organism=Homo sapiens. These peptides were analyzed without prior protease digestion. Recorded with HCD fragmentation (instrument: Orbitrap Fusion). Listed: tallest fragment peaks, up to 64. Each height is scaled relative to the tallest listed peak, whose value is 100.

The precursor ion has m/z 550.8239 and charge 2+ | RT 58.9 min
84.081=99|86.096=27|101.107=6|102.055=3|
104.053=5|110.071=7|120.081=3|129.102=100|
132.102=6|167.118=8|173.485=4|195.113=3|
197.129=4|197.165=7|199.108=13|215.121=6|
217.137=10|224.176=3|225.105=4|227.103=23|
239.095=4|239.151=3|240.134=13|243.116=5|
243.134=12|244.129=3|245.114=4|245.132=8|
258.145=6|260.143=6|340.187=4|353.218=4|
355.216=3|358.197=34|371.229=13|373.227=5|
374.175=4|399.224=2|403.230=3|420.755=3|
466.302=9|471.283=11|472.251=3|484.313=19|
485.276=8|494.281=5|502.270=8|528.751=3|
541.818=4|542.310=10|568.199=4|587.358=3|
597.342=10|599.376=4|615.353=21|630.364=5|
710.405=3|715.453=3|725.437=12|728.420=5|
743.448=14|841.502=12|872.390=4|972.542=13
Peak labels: 132.102: y1 +L; 358.197: y3 +PE; 471.283: y4 +L; 599.376: y5 +K; 728.420: y6 +E; 841.502: y7 +L; 972.542: y8 +M; 260.143: b2 +KM; 373.227: b3 +L; 502.270: b4 +E; 630.364: b5 +K; 743.448: b6 +L; 420.755: b7^2 +P; 485.276: b8^2 +E; 243.134: y2-H2O; 340.187: y3-H2O; 710.405: y6-H2O; 243.116: b2-NH3; 355.216: b3-H2O; 725.437: b6-H2O; 101.107: a1; 715.453: a6; 541.818: precursor-H2O^2; 542.310: precursor-NH3^2; 353.218: internal LEK-H2O; 371.229: internal LEK; 374.175: internal MLE; 484.313: internal LEKL; 84.081: imm K-NH3; 86.096: imm L/I; 102.055: imm E; 104.053: imm M
ID: KMLEKLPEL 99%
Modifications: none; Formula: C50H89N11O14S; Calculated monoisotopic mass: 1099.6311 Da; Explained intensity: 55%; Cleavages seen: 8 of 8; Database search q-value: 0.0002